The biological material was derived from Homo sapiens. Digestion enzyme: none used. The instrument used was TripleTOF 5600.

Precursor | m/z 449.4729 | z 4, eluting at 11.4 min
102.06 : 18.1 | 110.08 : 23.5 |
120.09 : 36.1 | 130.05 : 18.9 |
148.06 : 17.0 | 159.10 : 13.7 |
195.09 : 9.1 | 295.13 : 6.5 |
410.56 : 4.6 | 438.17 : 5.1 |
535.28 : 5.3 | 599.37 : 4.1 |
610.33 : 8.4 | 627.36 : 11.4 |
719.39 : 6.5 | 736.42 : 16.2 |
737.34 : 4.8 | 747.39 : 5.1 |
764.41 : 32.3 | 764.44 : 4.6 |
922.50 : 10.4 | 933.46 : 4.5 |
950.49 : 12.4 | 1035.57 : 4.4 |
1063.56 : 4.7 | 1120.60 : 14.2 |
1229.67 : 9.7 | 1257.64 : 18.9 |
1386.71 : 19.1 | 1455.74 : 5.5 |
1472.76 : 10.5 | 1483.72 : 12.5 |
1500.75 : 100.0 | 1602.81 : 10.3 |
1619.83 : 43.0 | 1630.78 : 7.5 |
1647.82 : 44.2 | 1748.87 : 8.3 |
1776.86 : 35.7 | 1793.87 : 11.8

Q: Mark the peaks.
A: 148.06: y1, 295.13: y2, 627.36: b5, 764.41: b6, 950.49: b7, 1063.56: b8, 1120.60: b9, 1257.64: b10, 1386.71: b11, 1500.75: b12, 1647.82: b13, 130.05: y1-18, 610.33: b5-17, 747.39: b6-17, 933.46: b7-17, 1483.72: b12-17, 1630.78: b13-17, 599.37: a5, 736.42: a6, 922.50: a7, 1035.57: a8, 1229.67: a10, 1472.76: a12, 1619.83: a13, 195.09: GH internal, 438.17: GHEN internal

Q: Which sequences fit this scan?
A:
1) KRNVEHWIGHENFE: 0.99

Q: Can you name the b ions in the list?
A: b5, b6, b7, b8, b9, b10, b11, b12 and b13.

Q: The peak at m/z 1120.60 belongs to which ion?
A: Ion: b9. m/z: 1120.60. Corresponds to the first 9 residues (KRNVEHWIG), charge 1+.

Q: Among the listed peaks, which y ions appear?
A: y1 and y2.

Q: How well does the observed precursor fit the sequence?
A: Computed m/z 449.4722, giving +1.5 ppm error.